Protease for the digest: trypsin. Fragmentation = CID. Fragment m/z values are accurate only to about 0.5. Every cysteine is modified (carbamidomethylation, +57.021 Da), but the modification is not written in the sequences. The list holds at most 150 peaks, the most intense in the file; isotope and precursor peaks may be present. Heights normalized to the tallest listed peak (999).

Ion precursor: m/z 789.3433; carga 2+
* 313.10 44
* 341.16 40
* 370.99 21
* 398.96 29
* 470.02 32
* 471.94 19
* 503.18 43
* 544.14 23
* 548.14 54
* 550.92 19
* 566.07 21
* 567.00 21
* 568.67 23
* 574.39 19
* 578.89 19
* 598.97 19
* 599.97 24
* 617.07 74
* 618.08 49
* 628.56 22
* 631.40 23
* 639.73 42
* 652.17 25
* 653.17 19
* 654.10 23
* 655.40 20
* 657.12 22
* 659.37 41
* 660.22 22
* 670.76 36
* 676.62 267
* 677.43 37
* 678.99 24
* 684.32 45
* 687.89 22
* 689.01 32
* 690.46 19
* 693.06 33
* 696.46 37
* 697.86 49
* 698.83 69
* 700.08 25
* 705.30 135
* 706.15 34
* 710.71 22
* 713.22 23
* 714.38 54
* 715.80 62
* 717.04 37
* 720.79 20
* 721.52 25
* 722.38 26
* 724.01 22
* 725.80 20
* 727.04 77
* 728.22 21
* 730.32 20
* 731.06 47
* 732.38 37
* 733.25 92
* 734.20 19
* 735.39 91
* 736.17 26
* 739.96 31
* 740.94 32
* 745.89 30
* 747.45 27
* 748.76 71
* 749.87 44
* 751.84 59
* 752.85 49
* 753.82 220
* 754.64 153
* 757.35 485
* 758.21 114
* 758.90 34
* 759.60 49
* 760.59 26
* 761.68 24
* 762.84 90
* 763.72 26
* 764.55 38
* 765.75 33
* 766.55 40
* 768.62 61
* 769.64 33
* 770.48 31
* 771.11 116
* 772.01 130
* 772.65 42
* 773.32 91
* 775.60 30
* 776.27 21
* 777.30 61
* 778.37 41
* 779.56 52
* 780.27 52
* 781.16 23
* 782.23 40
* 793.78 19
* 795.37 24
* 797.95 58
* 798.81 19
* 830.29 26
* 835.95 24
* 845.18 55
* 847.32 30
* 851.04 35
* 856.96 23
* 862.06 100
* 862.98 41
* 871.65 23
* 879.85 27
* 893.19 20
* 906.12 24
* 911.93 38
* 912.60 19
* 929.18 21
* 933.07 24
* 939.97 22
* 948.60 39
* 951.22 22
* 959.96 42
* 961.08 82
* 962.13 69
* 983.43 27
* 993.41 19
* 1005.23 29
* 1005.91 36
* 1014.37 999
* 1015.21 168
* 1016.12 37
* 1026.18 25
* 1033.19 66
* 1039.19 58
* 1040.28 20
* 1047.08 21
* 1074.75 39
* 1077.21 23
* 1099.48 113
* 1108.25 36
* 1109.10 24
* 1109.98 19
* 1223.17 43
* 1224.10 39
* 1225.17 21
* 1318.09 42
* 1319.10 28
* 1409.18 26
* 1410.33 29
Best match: APWDM[Oxidation]VEDDNEIK
Conf.: very likely
Not ruled out: nothing close
Mods: oxidation on M5; Molecular formula: C67H100N16O26S; Theoretical neutral mass: 1576.6715 Da; Matched intensity: 11%; Cleavages seen: 7 of 12; Observed mass: 1576.672 Da
What each peak is:
503.18  y4
733.25  y6
862.06  y7
961.08  y8
1108.25  y9
705.30  y11^2
753.82  y12^2
470.02  b4
617.07  b5
734.20  y6 iso1
862.98  y7 iso1
1109.10  y9 iso1